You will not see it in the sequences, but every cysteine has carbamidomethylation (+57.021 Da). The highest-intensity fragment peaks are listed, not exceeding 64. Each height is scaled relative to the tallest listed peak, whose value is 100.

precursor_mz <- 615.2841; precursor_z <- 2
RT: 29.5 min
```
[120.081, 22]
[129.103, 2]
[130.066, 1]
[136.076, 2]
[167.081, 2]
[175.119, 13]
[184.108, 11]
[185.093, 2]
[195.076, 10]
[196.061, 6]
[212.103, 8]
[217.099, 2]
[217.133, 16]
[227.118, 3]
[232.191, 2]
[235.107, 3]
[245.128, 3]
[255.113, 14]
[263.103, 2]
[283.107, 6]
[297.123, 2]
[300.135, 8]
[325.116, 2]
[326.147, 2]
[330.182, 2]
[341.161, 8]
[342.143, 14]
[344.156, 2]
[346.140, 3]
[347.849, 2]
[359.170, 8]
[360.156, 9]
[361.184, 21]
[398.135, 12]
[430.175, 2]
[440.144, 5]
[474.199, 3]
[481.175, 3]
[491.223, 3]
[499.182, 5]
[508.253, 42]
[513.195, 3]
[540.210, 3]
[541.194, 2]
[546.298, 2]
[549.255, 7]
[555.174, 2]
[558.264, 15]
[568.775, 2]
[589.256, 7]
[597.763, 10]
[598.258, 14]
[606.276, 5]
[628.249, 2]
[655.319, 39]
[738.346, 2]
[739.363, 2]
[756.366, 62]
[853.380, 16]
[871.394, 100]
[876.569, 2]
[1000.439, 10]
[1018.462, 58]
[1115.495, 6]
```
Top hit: NPFDTFFGQ(+0.98)R (99%)
Elemental formula: C57H76N14O17; Intensity explained: 76%; Bonds covered: 8 of 9; Protein: DnaJ homolog subfamily B member 1 (DNAJB1, P25685); Location: 110-119
Annotated peaks:
ion	m/z
immonium F	120.081
y1+	175.119
a2+	184.108
b2-NH3+	195.076
b2+	212.103
int PF-CO	217.133
int FD-CO	235.107
int PF	245.128
int FD	263.103
b3-H2O+	341.161
b3-NH3+	342.143
y3-NH3+	344.156
b3+	359.170
int PFD	360.156
y3+	361.184
b4+	474.199
y4-NH3+	491.223
y4+	508.253
y9-H2O++	549.255
y9++	558.264
p-H2O++	606.276
y5+	655.319
y6+	756.366
y7-H2O+	853.380
y7+	871.394
y8+	1018.462

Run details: Organism(s): Homo sapiens. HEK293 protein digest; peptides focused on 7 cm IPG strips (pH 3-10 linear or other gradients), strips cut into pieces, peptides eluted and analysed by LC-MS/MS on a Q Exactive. Sample details: run type: fraction series; strain: HEK293; material: cells; fraction: 12. Peptides were produced with trypsin as the protease. The method of fragmentation was HCD.